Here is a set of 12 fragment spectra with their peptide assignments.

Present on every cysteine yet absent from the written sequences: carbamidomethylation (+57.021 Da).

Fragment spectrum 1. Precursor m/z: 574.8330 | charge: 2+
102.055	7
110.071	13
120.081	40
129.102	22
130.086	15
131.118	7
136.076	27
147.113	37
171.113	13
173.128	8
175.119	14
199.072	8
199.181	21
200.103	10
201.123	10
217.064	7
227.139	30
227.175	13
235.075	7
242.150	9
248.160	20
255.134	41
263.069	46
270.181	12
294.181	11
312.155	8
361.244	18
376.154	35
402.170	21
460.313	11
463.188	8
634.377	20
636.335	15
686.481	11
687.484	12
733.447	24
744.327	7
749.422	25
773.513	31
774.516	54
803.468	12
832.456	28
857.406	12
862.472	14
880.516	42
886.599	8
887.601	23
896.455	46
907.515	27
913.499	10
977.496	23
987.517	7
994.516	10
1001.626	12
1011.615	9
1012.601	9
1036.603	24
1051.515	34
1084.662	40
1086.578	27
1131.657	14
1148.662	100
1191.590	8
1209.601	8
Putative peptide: M[Oxidation]DLSLLVITK (high, 99%)
Elemental formula: C51H93N11O16S | Calculated mass: 1147.6522 Da | Precursor error: -0.7 ppm | Share of listed intensity explained: 31%
Annotation:
ion	m/z
parent	1148.662
b2	263.069
y1	147.113
b3	376.154
y7	773.513
y1-H2O	129.102
y2	248.160
y3	361.244
y1-NH3	130.086
y9	1001.626
y6	686.481
y4	460.313
y8	886.599
b3-CH4SO	312.155
b4	463.188
b2-CH4SO	199.072
a2	235.075

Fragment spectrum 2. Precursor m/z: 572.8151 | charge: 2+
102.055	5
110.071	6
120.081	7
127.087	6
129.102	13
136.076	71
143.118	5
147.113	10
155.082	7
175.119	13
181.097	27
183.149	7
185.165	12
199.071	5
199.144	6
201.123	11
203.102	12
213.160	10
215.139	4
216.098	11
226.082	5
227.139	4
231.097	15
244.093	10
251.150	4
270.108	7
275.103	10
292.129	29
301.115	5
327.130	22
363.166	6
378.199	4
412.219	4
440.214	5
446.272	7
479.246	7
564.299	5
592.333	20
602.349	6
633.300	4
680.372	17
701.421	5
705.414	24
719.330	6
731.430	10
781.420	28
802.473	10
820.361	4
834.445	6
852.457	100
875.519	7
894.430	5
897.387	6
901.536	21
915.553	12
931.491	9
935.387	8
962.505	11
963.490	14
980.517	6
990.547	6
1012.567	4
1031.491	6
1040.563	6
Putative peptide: NEGIDLLKDK (fairly high, 90%)
Elemental formula: C49H85N13O18 | Calculated mass: 1143.6136 Da | Precursor error: +1.8 ppm | Share of listed intensity explained: 13%
Annotation:
ion	m/z
y8	901.536
y1-H2O	129.102
a2	216.098
b2	244.093
y1	147.113
y6	731.430
E immonium	102.055
b3	301.115
b2-H2O	226.082
parent-NH3^2	564.299
y9-H2O	1012.567

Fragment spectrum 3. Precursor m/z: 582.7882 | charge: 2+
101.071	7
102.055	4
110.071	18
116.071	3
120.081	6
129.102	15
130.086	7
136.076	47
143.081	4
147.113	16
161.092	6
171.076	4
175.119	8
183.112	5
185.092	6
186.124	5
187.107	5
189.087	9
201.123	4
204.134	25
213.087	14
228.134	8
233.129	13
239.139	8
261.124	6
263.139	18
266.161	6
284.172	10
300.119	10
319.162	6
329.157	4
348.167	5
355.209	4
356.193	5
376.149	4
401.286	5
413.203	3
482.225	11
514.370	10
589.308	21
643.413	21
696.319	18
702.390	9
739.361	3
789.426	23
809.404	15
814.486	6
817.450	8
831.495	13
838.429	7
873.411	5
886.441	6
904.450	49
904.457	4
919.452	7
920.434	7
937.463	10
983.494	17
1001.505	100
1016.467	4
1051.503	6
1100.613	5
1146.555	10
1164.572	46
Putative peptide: YPDSISFAHK (high, 99%)
Elemental formula: C54H77N13O16 | Calculated mass: 1163.5611 Da | Precursor error: +0.6 ppm | Share of listed intensity explained: 60%
Annotation:
ion	m/z
y9	1001.505
y8	904.450
Y immonium	136.076
parent	1164.572
y7	789.426
y5	589.308
H immonium	110.071
y9-H2O	983.494
y1	147.113
y1-H2O	129.102
internal PD	213.087
a2	233.129
internal PDS	300.119
y2	284.172
y6	702.390
y1-NH3	130.086
internal PD-CO	185.092
F immonium	120.081
b2	261.124
y2-H2O	266.161
y8-H2O	886.441
internal SI-H2O	183.112
y3	355.209
b3	376.149
internal SI	201.123
internal PDSI	413.203

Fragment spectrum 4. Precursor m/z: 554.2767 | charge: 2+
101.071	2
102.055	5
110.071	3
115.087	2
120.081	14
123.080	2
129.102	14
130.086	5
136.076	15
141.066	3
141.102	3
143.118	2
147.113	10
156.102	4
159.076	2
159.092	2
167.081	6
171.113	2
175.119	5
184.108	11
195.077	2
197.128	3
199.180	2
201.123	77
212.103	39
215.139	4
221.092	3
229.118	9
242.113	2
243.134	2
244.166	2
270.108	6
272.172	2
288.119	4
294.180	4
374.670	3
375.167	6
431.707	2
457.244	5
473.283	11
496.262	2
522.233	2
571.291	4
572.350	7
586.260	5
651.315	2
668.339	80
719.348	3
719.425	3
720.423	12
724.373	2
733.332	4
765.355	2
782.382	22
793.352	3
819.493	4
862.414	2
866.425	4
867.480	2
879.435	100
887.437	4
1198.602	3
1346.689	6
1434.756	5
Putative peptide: DIPNPNYFK (high, 99%)
Elemental formula: C52H74N12O15 | Calculated mass: 1106.5397 Da | Precursor error: -0.7 ppm | Share of listed intensity explained: 75%
Annotation:
ion	m/z
y7	879.435
y5	668.339
a2	201.123
internal PN	212.103
y6	782.382
Y immonium	136.076
y1-H2O	129.102
F immonium	120.081
internal PN-CO	184.108
y1	147.113
b2	229.118
internal PNY	375.167
y1-NH3	130.086
internal PNPNY	586.260
y3	457.244
internal PNPNYF	733.332
y4	571.291
y2	294.180
internal PNYF	522.233
y6-NH3	765.355
y7-NH3	862.414
y7-NH3^2	431.707
b6	651.315

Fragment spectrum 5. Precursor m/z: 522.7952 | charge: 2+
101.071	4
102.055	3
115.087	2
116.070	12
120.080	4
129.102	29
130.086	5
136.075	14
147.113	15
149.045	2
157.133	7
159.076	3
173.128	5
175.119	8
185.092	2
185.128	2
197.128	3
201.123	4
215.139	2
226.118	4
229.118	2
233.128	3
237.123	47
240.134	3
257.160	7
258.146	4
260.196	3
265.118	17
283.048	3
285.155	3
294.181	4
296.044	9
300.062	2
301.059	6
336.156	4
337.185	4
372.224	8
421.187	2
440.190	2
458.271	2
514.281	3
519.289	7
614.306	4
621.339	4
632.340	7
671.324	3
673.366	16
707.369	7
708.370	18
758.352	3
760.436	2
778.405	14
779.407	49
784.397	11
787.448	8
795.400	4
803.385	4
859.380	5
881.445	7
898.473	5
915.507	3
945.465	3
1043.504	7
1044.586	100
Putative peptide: GGGIKPYPQK (fairly high, 90%)
Elemental formula: C48H77N13O13 | Calculated mass: 1043.5764 Da | Precursor error: -0.5 ppm | Share of listed intensity explained: 41%
Annotation:
ion	m/z
parent	1044.586
y1-H2O	129.102
b7	673.366
y1	147.113
Y immonium	136.075
y3	372.224
b9-NH3	881.445
y5	632.340
y2-H2O	257.160
y1-NH3	130.086
b9	898.473
b7^2	337.185
Q immonium	101.071
y2-NH3	258.146
parent-NH3^2	514.281
b4	285.155
y6	760.436

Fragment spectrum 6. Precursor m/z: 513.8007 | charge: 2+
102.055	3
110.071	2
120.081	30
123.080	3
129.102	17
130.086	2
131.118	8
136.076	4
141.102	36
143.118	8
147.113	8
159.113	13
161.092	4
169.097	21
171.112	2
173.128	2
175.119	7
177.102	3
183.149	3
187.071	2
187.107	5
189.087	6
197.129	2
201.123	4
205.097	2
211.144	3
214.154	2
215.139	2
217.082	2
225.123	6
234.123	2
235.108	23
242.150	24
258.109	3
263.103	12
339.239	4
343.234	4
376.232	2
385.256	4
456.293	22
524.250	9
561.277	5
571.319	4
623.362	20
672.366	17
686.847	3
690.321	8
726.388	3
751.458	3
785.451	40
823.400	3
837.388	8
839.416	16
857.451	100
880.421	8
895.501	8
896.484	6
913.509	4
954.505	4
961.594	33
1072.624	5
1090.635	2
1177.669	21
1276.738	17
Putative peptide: IQITDPIAR (high, 99%)
Elemental formula: C45H79N13O14 | Calculated mass: 1025.5869 Da | Precursor error: -0.1 ppm | Share of listed intensity explained: 21%
Annotation:
ion	m/z
y7	785.451
b2	242.150
y4	456.293
y6	672.366
y8-H2O	895.501
y1	175.119
b2-NH3	225.123
y8-NH3	896.484
y8	913.509
a2	214.154

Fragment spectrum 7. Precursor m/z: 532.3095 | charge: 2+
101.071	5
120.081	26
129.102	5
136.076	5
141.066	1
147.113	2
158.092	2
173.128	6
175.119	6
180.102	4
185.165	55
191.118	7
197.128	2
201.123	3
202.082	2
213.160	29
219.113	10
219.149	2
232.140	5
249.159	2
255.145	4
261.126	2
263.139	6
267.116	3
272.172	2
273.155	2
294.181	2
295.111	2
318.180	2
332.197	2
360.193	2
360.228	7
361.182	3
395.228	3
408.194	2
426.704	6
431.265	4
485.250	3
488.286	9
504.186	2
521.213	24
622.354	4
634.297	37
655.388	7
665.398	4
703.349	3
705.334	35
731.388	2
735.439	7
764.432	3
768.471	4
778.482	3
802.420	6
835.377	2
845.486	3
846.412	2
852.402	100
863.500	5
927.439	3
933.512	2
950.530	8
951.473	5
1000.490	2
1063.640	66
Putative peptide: ISQLNLTFK (fairly high, 90%)
Elemental formula: C49H82N12O14 | Calculated mass: 1062.6073 Da | Precursor error: -2.7 ppm | Share of listed intensity explained: 14%
Annotation:
ion	m/z
F immonium	120.081
y8	950.530
y6	735.439
a2	173.128
y7	863.500
Q immonium	101.071
y1-H2O	129.102
y5	622.354
y3	395.228
y7-H2O	845.486
b2	201.123
y1	147.113
y2	294.181
y8-NH3	933.512

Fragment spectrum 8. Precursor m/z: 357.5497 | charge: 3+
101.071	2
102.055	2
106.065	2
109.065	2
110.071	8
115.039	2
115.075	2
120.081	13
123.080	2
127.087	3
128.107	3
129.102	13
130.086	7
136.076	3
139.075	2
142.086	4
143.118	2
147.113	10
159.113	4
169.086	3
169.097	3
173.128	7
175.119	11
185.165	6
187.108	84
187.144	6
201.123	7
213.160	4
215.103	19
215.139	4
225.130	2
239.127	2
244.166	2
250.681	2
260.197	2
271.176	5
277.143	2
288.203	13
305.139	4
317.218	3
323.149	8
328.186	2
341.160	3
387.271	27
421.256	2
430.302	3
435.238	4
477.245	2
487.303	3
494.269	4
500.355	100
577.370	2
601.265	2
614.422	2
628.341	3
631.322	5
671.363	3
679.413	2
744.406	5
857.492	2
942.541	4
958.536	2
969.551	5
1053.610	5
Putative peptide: KVEHFLGIK (fairly high, 90%)
Elemental formula: C51H83N13O12 | Calculated mass: 1069.6284 Da | Precursor error: -1.1 ppm | Share of listed intensity explained: 17%
Annotation:
ion	m/z
y1-H2O	129.102
F immonium	120.081
y1	147.113
H immonium	110.071
y1-NH3	130.086
b4	494.269
y3^2	159.113
y8	942.541
y3	317.218
y4	430.302
b4-NH3	477.245
E immonium	102.055
y2	260.197
y5	577.370
b4-NH3^2	239.127

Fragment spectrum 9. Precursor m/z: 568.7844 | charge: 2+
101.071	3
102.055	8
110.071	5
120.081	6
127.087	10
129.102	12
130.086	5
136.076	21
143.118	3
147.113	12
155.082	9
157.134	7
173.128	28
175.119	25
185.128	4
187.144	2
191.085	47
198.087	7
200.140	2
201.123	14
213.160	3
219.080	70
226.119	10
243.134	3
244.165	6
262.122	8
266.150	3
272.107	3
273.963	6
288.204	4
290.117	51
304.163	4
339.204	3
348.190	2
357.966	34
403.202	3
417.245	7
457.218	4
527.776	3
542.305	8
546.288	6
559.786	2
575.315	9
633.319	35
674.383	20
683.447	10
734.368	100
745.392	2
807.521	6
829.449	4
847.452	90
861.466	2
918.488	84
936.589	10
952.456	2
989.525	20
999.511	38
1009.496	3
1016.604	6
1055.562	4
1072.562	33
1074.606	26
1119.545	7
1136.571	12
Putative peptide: M[Oxidation]AALTSEIER (high, 99%)
Elemental formula: C46H81N13O18S | Calculated mass: 1135.5543 Da | Precursor error: -0.1 ppm | Share of listed intensity explained: 60%
Annotation:
ion	m/z
y6	734.368
y7	847.452
y8	918.488
b2	219.080
b3	290.117
a2	191.085
y5	633.319
y1	175.119
y9	989.525
b3-CH4SO	226.119
b2-CH4SO	155.082
a3	262.122
E immonium	102.055
internal AL-CO	157.134
y3	417.245
y4	546.288
y7-H2O	829.449
y2	304.163
internal AL	185.128
b4	403.202
b4-CH4SO	339.204
b3-H2O	272.107
internal EI	243.134

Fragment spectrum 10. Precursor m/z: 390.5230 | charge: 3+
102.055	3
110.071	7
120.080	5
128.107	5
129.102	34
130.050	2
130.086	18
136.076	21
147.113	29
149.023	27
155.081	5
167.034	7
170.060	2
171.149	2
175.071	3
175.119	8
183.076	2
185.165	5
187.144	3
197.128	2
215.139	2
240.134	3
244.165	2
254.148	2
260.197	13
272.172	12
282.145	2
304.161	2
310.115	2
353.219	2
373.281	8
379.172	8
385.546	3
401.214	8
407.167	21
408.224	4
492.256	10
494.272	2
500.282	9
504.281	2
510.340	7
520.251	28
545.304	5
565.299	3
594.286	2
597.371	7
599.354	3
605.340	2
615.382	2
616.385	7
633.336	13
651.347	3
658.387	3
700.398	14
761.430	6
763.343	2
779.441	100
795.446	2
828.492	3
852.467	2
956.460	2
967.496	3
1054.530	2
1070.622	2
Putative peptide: DSDGHLGALER (fairly high, 90%)
Elemental formula: C47H76N16O19 | Calculated mass: 1168.5473 Da | Precursor error: -0.1 ppm | Share of listed intensity explained: 8%
Annotation:
ion	m/z
y1	175.119
H immonium	110.071
y5	545.304
y6	658.387
y9	967.496
a2	175.071
E immonium	102.055
y10	1054.530
y7	795.446
y8	852.467
y2	304.161

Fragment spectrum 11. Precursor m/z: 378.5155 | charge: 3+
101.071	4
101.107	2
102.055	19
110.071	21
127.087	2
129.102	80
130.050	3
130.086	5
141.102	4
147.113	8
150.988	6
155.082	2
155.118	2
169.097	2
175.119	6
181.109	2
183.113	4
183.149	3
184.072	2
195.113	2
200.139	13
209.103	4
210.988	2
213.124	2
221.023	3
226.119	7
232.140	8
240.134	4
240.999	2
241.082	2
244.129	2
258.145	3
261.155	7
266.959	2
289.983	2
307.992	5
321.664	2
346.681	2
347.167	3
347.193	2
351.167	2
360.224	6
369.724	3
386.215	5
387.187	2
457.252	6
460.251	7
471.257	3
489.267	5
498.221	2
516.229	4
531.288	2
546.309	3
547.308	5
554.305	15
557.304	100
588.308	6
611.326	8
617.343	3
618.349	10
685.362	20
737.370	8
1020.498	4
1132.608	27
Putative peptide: KEEEEEVNK (fairly high, 90%)
Elemental formula: C46H76N12O21 | Calculated mass: 1132.5248 Da | Precursor error: -0.1 ppm | Share of listed intensity explained: 30%
Annotation:
ion	m/z
y1-H2O	129.102
E immonium	102.055
y1	147.113
y2	261.155
y3	360.224
y4	489.267
y1-NH3	130.086
b2-H2O	240.134
b4	516.229
y4-H2O	471.257
b2	258.145
y2-NH3	244.129
b3	387.187
b4-H2O	498.221
a1	101.107

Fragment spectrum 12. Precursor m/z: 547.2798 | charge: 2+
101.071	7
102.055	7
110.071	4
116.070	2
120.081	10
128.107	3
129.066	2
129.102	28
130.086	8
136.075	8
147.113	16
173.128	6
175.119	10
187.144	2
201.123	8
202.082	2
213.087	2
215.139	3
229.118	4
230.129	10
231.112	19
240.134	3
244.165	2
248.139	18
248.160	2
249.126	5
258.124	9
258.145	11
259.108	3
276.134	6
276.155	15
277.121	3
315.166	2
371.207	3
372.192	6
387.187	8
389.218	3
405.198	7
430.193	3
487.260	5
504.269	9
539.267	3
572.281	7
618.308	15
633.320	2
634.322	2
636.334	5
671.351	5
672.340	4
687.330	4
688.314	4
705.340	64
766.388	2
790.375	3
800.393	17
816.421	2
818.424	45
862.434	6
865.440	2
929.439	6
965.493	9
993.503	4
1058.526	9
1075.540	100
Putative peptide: QFLSNVEEK (high, 99%)
Elemental formula: C48H76N12O17 | Calculated mass: 1092.5451 Da | Precursor error: -0.1 ppm | Share of listed intensity explained: 62%
Annotation:
ion	m/z
y6	705.340
y7	818.424
y1-H2O	129.102
a2	248.139
b7-H2O	800.393
y1	147.113
y5	618.308
y2	276.155
y2-H2O	258.145
F immonium	120.081
b2-H2O	258.124
y8	965.493
y4	504.269
y3-H2O	387.187
internal LS	201.123
y1-NH3	130.086
a1	101.071
y3	405.198
E immonium	102.055
b5-H2O	572.281
b8-H2O	929.439
b2	276.134
b3-NH3	372.192
internal LS-CO	173.128
b6-H2O	671.351
b6-NH3	672.340
internal VE	229.118
y6-H2O	687.330
y6-NH3	688.314
b3-H2O	371.207
b2-NH3	259.108
internal SNVE	430.193
b3	389.218
internal SN	202.082
internal LSN	315.166

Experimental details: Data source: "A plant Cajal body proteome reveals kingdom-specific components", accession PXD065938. This sample is of Nicotiana benthamiana origin. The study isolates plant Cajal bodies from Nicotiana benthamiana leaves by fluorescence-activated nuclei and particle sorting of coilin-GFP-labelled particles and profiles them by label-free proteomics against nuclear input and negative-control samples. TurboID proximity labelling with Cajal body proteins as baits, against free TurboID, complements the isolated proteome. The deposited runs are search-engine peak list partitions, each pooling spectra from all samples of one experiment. Formaldehyde-fixed leaves; FANS then FAPS of CoilinA-GFP particles, ultracentrifugation; or TurboID biotin labelling with streptavidin enrichment. SDS-PAGE in-gel digestion, C18 StageTips; nanoLC-MS/MS on Exploris 480 (top20 HCD) or Q Exactive HF (top7). Proteolytic enzyme: trypsin. The peak lists were processed by MaxQuant, which moves fragments of known charge to their 1+ m/z.